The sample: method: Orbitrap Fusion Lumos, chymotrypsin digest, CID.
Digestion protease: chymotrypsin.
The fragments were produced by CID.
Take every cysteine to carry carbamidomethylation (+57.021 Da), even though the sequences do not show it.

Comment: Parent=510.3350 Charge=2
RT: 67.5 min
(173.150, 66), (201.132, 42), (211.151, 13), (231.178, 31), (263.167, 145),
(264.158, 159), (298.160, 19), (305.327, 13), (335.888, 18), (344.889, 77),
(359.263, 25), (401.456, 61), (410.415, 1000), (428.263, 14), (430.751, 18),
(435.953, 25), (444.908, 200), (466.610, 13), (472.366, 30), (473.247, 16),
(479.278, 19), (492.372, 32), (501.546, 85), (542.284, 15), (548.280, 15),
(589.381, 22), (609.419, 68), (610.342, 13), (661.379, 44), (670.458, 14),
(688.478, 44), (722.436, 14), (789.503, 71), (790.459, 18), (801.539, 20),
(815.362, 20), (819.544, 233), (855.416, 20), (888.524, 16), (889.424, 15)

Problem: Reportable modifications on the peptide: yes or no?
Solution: No modification to report.

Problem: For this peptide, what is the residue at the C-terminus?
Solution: L/I (leucine or isoleucine).

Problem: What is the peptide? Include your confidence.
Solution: SLPIHIKVL
Probability correct: 99%
Not ruled out: n/a

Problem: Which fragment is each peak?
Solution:
b(2)	201.132
y(2)	231.178
y(3)	359.263
y(4)	472.366
y(5)	609.419
b(6)	661.379
b(7)	789.503
y(7)	819.544

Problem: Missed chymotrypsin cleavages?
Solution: None present.

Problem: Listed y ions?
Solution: y2, y3, y4, y5 and y7.

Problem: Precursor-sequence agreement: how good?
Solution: Since the calculated m/z is 510.3342, the error works out to +1.5 ppm.